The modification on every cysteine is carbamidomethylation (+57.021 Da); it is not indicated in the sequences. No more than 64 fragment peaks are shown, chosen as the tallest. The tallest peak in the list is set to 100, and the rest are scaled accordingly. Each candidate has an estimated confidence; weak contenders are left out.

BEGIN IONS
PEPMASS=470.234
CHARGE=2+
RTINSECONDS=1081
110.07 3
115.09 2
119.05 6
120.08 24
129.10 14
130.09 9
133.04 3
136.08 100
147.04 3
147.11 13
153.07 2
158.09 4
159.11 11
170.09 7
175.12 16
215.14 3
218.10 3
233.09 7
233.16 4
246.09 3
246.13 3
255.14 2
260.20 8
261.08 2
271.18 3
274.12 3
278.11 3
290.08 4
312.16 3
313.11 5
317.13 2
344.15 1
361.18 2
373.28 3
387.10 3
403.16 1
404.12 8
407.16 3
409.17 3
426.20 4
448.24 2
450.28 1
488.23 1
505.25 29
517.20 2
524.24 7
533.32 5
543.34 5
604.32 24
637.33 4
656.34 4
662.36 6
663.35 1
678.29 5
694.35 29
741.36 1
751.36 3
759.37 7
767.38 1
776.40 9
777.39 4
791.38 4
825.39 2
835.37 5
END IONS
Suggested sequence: YNECILK [firm, 99%]
Modified residues: only the fixed ones | Calculated mass: 938.4532 Da | Matched intensity: 42% | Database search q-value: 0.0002 | Precursor neutral mass: 938.453 Da
Fragment matches: 129.10 y1-H2O | 130.09 y1-NH3 | 133.04 immonium C(cam) | 136.08 immonium Y | 147.11 y1 | 260.20 y2 | 261.08 b2-NH3 | 278.11 b2 | 373.28 y3 | 403.16 int ECI | 404.12 int NEC | 407.16 b3 | 517.20 int NECI | 533.32 y4 | 662.36 y5 | 759.37 y6-NH3 | 776.40 y6

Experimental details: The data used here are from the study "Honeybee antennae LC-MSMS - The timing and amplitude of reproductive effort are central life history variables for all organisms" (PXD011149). The sample was obtained from Apis mellifera. Enzyme used for proteolysis: trypsin. Tandem mass spectra were obtained on Q Exactive.